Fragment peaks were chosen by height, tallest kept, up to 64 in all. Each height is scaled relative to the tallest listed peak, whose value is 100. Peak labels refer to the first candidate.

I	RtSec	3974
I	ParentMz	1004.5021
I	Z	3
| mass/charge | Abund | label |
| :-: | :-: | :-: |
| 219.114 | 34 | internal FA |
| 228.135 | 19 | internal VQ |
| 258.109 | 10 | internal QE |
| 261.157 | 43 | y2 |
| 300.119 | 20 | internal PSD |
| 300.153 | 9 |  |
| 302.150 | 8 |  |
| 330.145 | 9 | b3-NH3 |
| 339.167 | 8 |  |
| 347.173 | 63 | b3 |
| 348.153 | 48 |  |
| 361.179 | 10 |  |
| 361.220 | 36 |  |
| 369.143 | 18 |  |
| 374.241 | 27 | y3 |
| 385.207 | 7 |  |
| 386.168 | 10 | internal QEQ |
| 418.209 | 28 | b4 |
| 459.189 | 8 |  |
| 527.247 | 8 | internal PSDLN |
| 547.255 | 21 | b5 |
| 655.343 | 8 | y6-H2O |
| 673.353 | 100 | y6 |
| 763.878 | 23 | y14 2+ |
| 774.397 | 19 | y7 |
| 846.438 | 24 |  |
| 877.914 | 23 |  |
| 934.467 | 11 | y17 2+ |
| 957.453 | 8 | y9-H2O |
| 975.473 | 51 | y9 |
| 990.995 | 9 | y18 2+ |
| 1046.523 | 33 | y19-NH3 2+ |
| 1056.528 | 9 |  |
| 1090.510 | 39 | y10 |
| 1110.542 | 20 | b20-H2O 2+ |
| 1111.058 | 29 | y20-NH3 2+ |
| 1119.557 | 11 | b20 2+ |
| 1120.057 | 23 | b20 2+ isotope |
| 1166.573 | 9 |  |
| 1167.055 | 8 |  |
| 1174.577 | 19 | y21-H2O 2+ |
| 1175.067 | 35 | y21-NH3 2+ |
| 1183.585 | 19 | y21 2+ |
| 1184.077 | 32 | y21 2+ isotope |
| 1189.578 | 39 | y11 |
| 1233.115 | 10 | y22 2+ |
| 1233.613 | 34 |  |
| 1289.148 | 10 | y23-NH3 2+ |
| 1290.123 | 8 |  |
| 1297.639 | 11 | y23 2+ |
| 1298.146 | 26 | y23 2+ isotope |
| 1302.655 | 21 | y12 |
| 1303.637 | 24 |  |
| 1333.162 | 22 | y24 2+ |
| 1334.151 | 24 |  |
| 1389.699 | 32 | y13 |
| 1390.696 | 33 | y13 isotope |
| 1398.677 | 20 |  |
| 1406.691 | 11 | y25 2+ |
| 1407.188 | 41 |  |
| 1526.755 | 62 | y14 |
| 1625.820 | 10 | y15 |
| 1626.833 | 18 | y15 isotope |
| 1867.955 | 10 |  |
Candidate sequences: {"AQFAEVQEQLNQVHSLVDSNTPSDLNK": 0.99}
Modifications: none
Chemical formula: C128H203N37O47
Error: +7.1 ppm
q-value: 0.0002
From protein: PH domain-containing protein DDB_G0275795 (DDB_G0275795, Q1ZXL0)
Stretches of unproven order: A1-Q2, Q7-Q9, N11-Q12, S19-N20, P22-D24, N26-K27

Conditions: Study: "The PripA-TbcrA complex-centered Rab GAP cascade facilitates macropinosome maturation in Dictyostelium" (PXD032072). Material from Dictyostelium discoideum was analysed. The study identifies the PripA-TbcrA complex acting as a Rab GAP cascade during macropinosome maturation in Dictyostelium. Proteins bound to PripA-GFP were pulled down with anti-GFP beads, separated by SDS-PAGE, and each lane was cut into three slices for LC-MS/MS. Protease: trypsin. Spectra were recorded on Q Exactive using HCD fragmentation.